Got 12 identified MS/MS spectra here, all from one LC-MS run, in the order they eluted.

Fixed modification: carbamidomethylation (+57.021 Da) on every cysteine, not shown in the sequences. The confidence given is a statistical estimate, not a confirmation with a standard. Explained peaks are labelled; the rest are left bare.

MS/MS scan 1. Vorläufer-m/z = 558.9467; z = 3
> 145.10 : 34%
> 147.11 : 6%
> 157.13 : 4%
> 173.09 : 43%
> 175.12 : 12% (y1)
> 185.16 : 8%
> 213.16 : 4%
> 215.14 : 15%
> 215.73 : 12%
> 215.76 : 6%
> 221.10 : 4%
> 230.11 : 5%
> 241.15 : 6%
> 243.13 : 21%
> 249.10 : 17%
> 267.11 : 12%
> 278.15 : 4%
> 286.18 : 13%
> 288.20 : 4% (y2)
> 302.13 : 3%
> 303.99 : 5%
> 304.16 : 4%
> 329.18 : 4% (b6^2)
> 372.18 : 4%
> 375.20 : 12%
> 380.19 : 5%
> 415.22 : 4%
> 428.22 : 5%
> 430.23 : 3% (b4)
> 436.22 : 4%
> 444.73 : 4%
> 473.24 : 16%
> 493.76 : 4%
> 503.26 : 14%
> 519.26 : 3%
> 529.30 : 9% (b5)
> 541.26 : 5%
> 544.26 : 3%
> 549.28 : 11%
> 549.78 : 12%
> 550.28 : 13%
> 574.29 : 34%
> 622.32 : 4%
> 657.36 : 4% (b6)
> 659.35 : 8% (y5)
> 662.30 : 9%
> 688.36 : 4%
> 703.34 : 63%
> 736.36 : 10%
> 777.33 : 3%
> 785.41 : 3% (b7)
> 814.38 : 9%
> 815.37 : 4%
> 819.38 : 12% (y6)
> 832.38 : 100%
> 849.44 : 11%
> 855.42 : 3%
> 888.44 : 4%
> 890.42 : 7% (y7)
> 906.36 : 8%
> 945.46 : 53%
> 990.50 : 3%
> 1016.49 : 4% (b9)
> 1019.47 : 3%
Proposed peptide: KTEAVQQACNQELR - strong
Modified residues: only the fixed ones
Theoretical neutral mass: 1673.8155 Da
Bond coverage: 8 of 13

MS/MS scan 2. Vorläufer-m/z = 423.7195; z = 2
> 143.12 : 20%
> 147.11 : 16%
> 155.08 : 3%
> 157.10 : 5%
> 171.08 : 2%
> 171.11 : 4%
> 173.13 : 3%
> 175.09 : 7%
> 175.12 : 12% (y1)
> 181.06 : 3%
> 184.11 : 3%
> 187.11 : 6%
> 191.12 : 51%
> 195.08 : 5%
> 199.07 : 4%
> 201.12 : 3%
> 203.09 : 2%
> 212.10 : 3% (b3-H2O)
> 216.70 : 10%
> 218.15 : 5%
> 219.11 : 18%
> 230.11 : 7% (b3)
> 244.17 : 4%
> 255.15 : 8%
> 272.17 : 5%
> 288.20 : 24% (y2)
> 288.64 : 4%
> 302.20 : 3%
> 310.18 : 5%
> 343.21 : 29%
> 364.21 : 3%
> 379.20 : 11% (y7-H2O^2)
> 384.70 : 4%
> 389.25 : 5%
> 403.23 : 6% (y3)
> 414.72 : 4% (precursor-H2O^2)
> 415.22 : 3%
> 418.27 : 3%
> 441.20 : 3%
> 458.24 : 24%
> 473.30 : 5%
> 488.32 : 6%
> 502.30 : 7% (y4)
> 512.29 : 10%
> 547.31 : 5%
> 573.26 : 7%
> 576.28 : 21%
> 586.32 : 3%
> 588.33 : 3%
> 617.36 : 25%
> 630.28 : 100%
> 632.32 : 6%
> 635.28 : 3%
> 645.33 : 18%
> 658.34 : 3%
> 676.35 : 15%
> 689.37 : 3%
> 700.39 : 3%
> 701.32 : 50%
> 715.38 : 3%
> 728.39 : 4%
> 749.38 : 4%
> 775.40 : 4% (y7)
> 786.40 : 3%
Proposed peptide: AGTDVDLR - strong
Modified residues: none
Theoretical neutral mass: 845.4243 Da
Bond coverage: 6 of 7

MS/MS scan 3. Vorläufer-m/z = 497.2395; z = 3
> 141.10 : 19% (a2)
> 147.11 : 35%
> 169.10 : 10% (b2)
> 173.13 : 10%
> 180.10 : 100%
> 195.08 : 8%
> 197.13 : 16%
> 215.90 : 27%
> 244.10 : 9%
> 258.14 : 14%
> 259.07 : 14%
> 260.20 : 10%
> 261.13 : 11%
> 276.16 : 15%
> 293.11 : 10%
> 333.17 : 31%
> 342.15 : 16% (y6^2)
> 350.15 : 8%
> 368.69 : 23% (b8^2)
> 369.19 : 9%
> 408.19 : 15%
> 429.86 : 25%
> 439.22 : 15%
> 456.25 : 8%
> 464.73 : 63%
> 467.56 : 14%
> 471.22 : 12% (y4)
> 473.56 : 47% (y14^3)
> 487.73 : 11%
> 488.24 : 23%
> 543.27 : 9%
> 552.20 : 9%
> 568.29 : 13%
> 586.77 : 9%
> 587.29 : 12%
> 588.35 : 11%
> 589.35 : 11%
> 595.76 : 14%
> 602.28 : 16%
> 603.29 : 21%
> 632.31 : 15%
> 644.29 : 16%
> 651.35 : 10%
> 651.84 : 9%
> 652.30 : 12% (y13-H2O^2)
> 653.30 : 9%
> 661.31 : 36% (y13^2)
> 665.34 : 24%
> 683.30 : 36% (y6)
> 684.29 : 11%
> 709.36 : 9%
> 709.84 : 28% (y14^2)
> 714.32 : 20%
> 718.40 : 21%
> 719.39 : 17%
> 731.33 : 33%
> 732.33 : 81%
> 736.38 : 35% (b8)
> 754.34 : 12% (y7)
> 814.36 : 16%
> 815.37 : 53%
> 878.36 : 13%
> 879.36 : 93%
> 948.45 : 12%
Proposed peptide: APARPAGDAPDHSDL - strong
Modified residues: none
Theoretical neutral mass: 1488.6957 Da
Bond coverage: 5 of 14
Another precursor seems to contribute: IM[Oxidation]EYYEK/2 at m/z 496.23, with 147.11 -> y1 | 261.13 -> b2 | 276.16 -> y2 | 439.22 -> y3 | 602.28 -> y4 | 731.33 -> y5 | 878.36 -> y6

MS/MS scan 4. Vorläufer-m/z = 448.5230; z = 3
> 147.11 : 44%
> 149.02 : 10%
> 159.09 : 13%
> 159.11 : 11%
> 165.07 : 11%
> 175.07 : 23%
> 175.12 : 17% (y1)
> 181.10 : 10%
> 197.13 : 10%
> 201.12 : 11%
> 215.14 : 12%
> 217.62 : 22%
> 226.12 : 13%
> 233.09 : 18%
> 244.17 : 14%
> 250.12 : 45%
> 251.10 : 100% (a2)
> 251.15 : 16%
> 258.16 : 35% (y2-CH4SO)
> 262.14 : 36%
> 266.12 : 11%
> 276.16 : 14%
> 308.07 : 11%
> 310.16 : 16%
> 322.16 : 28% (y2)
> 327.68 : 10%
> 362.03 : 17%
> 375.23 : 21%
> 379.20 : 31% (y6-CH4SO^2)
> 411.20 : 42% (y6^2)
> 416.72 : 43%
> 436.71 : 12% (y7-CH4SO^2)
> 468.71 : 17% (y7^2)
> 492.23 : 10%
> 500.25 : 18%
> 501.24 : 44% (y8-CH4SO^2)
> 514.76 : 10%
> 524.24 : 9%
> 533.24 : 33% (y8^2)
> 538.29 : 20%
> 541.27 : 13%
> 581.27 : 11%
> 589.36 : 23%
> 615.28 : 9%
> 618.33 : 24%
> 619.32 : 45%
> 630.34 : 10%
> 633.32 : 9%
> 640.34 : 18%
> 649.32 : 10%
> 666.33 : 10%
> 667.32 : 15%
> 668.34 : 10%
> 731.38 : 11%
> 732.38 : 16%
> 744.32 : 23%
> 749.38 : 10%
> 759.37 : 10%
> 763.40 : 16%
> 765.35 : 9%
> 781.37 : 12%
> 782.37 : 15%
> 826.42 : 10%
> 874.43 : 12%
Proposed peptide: DYEDLRDDM[Oxidation]R - very strong
Modified residues: oxidation on M9
Theoretical neutral mass: 1342.5459 Da
Bond coverage: 5 of 9

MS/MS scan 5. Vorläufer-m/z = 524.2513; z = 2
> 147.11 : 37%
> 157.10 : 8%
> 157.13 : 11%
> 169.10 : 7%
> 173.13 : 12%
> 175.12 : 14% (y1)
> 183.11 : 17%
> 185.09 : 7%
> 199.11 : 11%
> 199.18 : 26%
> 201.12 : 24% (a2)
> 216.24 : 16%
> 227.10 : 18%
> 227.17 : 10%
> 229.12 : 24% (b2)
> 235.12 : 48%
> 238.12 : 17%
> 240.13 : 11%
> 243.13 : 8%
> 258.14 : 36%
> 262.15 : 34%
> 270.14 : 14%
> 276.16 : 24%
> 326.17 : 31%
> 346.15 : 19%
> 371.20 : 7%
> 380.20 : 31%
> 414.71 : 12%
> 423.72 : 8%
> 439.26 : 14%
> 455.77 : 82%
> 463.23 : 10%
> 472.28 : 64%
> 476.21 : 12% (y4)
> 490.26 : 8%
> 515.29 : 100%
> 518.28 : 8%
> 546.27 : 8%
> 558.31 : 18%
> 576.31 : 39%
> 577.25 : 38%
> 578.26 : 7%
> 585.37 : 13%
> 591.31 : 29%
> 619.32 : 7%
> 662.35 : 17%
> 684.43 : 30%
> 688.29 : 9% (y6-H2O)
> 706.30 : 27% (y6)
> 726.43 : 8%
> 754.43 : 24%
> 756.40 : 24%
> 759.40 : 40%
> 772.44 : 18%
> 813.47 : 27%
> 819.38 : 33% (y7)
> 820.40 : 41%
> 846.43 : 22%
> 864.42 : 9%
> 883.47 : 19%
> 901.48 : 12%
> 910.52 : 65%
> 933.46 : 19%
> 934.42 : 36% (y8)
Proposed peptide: IDLETGEDR - strong
Modified residues: none
Theoretical neutral mass: 1046.4880 Da
Bond coverage: 5 of 8

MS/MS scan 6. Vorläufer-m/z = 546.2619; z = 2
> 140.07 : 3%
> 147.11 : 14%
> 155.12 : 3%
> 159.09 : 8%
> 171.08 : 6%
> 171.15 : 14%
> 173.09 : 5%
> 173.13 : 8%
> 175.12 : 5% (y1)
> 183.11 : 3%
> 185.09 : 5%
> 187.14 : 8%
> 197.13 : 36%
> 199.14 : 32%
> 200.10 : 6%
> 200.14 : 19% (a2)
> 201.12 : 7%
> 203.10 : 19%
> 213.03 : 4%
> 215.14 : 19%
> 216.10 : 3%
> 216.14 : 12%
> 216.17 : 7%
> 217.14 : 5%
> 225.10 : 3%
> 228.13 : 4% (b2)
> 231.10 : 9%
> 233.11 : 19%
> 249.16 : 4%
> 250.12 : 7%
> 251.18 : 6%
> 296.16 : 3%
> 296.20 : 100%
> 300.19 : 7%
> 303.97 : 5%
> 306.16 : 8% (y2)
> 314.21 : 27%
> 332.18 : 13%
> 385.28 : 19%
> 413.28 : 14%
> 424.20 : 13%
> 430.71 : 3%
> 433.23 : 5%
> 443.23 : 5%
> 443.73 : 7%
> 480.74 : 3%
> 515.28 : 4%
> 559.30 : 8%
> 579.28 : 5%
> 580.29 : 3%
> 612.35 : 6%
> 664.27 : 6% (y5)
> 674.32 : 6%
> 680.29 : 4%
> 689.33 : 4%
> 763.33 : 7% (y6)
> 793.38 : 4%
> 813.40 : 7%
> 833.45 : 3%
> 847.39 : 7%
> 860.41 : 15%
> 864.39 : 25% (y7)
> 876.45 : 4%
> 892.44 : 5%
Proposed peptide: NITVENDMR - strong
Modified residues: none
Theoretical neutral mass: 1090.5077 Da
Bond coverage: 5 of 8

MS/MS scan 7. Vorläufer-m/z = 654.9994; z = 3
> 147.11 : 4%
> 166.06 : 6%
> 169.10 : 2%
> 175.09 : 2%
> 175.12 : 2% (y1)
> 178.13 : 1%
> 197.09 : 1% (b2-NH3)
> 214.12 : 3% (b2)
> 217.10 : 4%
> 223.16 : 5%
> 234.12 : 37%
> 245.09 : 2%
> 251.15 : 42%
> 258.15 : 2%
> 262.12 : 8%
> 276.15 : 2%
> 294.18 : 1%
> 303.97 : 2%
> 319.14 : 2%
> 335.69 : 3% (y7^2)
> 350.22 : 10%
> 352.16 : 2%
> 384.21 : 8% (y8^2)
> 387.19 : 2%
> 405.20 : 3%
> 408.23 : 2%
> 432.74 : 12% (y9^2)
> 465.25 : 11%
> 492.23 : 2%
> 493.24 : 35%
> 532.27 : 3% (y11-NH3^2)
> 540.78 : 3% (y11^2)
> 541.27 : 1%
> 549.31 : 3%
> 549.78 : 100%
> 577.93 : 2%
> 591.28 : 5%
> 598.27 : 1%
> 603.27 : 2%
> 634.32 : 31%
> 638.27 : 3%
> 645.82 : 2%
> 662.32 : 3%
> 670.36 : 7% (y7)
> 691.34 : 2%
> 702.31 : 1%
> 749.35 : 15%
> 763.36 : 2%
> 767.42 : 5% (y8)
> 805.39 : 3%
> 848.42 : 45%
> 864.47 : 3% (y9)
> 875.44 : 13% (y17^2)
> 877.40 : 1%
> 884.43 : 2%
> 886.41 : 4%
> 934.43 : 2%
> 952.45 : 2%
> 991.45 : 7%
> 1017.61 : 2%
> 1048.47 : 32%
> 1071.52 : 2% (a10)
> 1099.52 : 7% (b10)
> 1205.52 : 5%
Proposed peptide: VNPFRPGDSEPPPAAGAQR - strong
Modified residues: none
Theoretical neutral mass: 1961.9708 Da
Bond coverage: 6 of 18
Another precursor seems to contribute: NFGGGNTAWEEK/2 at m/z 655.29, with 147.11 -> y1 | 262.12 -> b2 | 276.15 -> y2 | 319.14 -> b3 | 405.20 -> y3 | 591.28 -> y4 | 662.32 -> y5 | 763.36 -> y6 | 877.40 -> y7 | 934.43 -> y8 | 991.45 -> y9 | 1048.47 -> y10

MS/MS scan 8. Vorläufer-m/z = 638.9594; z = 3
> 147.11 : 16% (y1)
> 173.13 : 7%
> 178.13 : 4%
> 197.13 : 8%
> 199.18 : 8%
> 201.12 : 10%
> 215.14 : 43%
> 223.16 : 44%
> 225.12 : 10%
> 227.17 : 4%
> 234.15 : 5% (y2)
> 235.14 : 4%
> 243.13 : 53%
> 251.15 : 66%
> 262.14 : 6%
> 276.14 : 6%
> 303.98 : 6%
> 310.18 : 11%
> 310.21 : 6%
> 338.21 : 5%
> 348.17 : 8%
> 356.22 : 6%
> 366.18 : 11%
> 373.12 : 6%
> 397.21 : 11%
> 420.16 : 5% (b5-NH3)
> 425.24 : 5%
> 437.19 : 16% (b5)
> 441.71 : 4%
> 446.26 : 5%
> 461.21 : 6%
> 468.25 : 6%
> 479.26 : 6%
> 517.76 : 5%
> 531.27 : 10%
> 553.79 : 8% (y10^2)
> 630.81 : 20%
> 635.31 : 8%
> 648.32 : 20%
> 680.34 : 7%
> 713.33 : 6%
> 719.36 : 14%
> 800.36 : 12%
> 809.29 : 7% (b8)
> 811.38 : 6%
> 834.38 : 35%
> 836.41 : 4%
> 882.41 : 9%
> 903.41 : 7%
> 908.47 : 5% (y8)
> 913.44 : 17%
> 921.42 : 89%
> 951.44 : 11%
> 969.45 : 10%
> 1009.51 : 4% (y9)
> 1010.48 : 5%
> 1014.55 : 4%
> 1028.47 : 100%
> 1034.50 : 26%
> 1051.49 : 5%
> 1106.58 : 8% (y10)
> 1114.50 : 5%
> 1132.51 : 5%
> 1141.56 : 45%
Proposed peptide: GHAGNPCDPTDEGIFISK - strong
Modified residues: only the fixed ones
Theoretical neutral mass: 1913.8578 Da
Bond coverage: 6 of 17
Another precursor seems to contribute: HLDLSNMASYK/2 at m/z 639.81, with 251.15 -> b2 | 310.18 -> y2 | 366.18 -> b3 | 397.21 -> y3 | 468.25 -> y4 | 479.26 -> b4 | 713.33 -> y6 | 800.36 -> y7 | 811.38 -> b7 | 882.41 -> b8 | 913.44 -> y8 | 969.45 -> b9 | 1028.47 -> y9 | 1132.51 -> b10 | 1141.56 -> y10

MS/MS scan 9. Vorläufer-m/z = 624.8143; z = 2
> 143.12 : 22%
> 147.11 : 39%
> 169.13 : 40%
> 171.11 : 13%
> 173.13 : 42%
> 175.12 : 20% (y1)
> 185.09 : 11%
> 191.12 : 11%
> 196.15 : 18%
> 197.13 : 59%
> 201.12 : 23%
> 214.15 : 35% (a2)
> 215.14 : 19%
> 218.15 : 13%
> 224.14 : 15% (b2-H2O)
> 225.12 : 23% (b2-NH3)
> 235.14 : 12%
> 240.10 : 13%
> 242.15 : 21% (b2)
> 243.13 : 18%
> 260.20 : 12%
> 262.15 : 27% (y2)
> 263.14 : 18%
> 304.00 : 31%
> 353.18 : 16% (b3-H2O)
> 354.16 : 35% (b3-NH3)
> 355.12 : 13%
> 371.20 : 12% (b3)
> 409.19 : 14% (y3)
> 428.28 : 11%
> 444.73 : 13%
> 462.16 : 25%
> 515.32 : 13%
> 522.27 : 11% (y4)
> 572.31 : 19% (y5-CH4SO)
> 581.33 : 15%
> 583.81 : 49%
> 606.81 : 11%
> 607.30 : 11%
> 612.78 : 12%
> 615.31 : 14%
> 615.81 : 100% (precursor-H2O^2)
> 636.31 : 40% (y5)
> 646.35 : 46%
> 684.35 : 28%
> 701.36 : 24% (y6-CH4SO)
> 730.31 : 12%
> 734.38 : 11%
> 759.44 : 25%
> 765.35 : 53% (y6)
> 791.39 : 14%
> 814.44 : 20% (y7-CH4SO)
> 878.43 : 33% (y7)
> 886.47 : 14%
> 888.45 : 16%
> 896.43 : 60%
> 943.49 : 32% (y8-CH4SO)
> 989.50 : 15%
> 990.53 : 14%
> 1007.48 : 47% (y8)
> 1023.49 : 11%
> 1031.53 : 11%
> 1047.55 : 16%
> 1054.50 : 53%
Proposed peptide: QLELENLM[Oxidation]SR - very strong
Modified residues: oxidation on M8
Theoretical neutral mass: 1247.6180 Da
Bond coverage: 8 of 9

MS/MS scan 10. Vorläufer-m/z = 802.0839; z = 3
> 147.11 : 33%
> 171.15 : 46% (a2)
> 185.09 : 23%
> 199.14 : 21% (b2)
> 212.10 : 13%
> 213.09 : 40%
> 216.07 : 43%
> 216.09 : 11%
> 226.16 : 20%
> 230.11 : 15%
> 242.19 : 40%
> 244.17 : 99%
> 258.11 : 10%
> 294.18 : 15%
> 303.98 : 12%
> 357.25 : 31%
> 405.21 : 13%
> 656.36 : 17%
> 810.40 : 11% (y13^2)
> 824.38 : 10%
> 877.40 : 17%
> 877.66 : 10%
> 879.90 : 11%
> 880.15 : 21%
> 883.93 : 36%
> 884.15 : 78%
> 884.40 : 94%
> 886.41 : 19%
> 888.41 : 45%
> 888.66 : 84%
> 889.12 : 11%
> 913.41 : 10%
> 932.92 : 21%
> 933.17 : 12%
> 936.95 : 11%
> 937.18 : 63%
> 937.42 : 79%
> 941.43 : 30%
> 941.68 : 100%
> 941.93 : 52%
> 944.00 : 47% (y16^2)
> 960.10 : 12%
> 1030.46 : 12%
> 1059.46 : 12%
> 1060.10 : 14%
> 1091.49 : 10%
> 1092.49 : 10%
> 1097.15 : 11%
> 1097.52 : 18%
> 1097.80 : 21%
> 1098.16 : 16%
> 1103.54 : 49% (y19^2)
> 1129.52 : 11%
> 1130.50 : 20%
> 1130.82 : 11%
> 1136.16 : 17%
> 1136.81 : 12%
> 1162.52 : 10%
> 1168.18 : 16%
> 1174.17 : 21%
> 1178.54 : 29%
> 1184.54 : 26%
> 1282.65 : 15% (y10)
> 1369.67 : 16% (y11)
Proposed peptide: VVSTMPGIHLSPEQQQQQLQR - strong
Modified residues: none
Theoretical neutral mass: 2403.2329 Da
Bond coverage: 5 of 20

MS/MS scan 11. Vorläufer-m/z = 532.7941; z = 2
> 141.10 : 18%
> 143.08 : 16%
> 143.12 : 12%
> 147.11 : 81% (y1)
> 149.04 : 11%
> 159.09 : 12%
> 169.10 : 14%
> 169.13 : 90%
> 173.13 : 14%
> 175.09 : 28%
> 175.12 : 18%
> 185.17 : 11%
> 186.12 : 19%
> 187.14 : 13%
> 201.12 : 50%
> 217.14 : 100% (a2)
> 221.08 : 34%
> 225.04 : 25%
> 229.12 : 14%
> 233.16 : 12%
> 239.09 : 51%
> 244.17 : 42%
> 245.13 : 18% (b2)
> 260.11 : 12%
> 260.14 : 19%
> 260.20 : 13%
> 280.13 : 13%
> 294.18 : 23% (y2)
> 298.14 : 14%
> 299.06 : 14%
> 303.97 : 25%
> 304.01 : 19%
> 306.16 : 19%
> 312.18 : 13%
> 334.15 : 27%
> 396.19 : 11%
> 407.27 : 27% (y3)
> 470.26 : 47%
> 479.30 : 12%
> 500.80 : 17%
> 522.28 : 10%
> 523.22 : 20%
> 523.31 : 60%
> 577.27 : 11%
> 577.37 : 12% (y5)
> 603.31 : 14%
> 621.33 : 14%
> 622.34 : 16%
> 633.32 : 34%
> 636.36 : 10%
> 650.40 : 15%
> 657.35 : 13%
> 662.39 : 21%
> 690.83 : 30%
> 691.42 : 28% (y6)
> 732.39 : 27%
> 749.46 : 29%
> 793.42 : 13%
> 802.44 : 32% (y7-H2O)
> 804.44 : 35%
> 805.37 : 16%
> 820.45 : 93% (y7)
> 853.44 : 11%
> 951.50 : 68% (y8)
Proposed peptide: IMENGLLFK - very strong
Modified residues: none
Theoretical neutral mass: 1063.5736 Da
Bond coverage: 7 of 8

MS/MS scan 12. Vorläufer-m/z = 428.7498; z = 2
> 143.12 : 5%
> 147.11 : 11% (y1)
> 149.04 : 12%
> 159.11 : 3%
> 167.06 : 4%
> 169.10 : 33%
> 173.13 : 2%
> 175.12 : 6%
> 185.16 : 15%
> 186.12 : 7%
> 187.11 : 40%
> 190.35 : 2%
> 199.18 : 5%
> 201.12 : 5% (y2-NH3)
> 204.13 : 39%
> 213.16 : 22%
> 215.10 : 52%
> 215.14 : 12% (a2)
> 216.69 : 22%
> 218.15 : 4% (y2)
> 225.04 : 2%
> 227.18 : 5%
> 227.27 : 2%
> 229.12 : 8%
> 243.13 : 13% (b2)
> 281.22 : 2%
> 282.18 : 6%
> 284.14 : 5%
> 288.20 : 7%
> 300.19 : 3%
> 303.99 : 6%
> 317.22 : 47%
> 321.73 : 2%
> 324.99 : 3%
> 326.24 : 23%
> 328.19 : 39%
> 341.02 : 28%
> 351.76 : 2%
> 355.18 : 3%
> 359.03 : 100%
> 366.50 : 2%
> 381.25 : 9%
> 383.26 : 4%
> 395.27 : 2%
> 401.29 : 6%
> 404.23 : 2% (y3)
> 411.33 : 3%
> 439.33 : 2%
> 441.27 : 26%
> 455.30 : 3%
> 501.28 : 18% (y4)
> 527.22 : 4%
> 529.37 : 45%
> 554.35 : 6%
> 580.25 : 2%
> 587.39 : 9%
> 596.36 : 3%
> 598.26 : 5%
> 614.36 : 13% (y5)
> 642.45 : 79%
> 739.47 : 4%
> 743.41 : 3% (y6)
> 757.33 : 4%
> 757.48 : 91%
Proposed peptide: LEIPWAK - strong
Modified residues: none
Theoretical neutral mass: 855.4854 Da
Bond coverage: 6 of 6

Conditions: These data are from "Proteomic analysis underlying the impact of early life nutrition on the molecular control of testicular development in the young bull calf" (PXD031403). Origin (species): Bos taurus. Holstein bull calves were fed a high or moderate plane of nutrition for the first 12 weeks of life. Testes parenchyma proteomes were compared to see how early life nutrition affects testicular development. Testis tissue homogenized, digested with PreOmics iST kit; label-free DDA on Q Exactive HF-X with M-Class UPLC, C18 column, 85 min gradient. Proteins were digested with trypsin. Fragmentation was carried out by HCD.